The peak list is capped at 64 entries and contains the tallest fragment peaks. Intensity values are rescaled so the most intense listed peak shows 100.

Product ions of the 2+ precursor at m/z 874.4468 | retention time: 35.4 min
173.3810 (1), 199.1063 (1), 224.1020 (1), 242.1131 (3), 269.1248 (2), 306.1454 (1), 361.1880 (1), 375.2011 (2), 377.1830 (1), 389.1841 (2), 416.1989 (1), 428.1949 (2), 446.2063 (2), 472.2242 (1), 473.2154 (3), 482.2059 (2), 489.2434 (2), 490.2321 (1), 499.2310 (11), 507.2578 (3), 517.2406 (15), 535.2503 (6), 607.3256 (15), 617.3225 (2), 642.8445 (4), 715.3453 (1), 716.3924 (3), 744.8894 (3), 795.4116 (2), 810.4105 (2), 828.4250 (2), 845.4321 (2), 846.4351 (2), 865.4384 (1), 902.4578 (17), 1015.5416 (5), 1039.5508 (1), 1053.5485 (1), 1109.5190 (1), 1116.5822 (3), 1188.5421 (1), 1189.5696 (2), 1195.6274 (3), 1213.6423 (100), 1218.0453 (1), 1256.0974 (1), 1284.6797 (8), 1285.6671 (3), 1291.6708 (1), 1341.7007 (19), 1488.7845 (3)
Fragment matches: 375.2011 y3 | 617.3225 y5 | 716.3924 y6 | 845.4321 y7 | 902.4578 y8 | 1015.5416 y9 | 1116.5822 y10 | 1213.6423 y11 | 607.3256 y11++ | 1284.6797 y12 | 642.8445 y12++ | 1341.7007 y13 | 744.8894 y14++ | 795.4116 y15++ | 535.2503 b6 | 846.4351 b9 | 1195.6274 y11-H2O | 242.1131 b3-H2O | 389.1841 b4-H2O | 446.2063 b5-H2O | 517.2406 b6-H2O | 715.3453 b8-H2O | 828.4250 b9-H2O | 507.2578 a6 | 865.4384 precursor-H2O++ | 199.1063 int PT | 306.1454 int TFG | 377.1830 int TFGA
Possible peptides:
#1 GTTFGAPTLGEVELAER - 0.99
Molecular formula: C76H122N20O27 | Theoretical neutral mass: 1746.8788 Da | Error: +0.1 ppm | Matched intensity: 83% | Protein's organism: Ferrimicrobium acidiphilum

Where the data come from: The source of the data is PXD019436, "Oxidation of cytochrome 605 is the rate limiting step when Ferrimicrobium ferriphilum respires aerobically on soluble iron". Origin (species): Ferrimicrobium acidiphilum DSM 19497. Conditions of this sample: strain: DSM 19497; material: cells. The digest was prepared with trypsin. Mass spectrometer: Orbitrap Fusion. Fragmentation method: HCD.